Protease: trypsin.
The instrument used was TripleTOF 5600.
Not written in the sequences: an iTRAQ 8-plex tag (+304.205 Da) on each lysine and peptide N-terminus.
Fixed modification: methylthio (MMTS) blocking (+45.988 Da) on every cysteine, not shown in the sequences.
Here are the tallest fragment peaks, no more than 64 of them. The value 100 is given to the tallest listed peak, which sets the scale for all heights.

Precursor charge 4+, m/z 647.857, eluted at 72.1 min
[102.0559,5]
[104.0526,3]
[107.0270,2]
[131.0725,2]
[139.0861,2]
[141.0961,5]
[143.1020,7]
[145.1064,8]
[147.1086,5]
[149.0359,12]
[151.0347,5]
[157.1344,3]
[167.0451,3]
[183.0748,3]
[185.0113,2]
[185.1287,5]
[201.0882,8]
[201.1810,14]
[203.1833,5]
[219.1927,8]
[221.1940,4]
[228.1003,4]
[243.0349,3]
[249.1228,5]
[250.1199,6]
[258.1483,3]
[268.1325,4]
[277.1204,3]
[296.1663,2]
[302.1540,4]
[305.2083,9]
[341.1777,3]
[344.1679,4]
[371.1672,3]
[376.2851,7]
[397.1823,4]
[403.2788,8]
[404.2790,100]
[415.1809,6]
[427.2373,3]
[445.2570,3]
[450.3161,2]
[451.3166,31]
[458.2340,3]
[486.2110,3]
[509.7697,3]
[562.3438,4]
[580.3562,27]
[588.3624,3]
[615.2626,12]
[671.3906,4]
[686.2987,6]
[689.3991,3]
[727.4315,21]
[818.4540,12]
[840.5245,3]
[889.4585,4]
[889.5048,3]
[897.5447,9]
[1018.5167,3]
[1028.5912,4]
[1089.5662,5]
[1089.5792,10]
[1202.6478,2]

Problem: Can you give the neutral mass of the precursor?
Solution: Taking the proton mass 1.00728 off the m/z and then multiplying by 4 gives 2587.399 Da.

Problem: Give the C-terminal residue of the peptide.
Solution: K (lysine).

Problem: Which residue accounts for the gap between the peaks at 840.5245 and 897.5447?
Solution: Measured gap 57.0202 versus residue mass 57.0215: a match to glycine (G).

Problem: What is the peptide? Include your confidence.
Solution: VPSTEAEALASSLMGLFEK (prob. 0.99)

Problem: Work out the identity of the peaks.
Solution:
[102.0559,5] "immonium E"
[104.0526,3] "immonium M"
[107.0270,2] "n/a"
[131.0725,2] "n/a"
[139.0861,2] "n/a"
[141.0961,5] "n/a"
[143.1020,7] "n/a"
[145.1064,8] "n/a"
[147.1086,5] "n/a"
[149.0359,12] "n/a"
[151.0347,5] "n/a"
[157.1344,3] "int. AL-CO"
[167.0451,3] "n/a"
[183.0748,3] "int. EA-H2O"
[185.0113,2] "n/a"
[185.1287,5] "int. AL"
[201.0882,8] "int. EA"
[201.1810,14] "n/a"
[203.1833,5] "n/a"
[219.1927,8] "n/a"
[221.1940,4] "n/a"
[228.1003,4] "n/a"
[243.0349,3] "n/a"
[249.1228,5] "n/a"
[250.1199,6] "n/a"
[258.1483,3] "n/a"
[268.1325,4] "n/a"
[277.1204,3] "n/a"
[296.1663,2] "n/a"
[302.1540,4] "int. LMG"
[305.2083,9] "n/a"
[341.1777,3] "n/a"
[344.1679,4] "n/a"
[371.1672,3] "n/a"
[376.2851,7] "a1"
[397.1823,4] "n/a"
[403.2788,8] "n/a"
[404.2790,100] "b1"
[415.1809,6] "int. PSTE"
[427.2373,3] "n/a"
[445.2570,3] "n/a"
[450.3161,2] "n/a"
[451.3166,31] "y1"
[458.2340,3] "n/a"
[486.2110,3] "n/a"
[509.7697,3] "n/a"
[562.3438,4] "y2-H2O"
[580.3562,27] "y2"
[588.3624,3] "b3"
[615.2626,12] "int. PSTEAE"
[671.3906,4] "b4-H2O"
[686.2987,6] "n/a"
[689.3991,3] "n/a"
[727.4315,21] "y3"
[818.4540,12] "b5"
[840.5245,3] "y4"
[889.4585,4] "n/a"
[889.5048,3] "b6"
[897.5447,9] "y5"
[1018.5167,3] "b7"
[1028.5912,4] "y6"
[1089.5662,5] "n/a"
[1089.5792,10] "b8"
[1202.6478,2] "b9"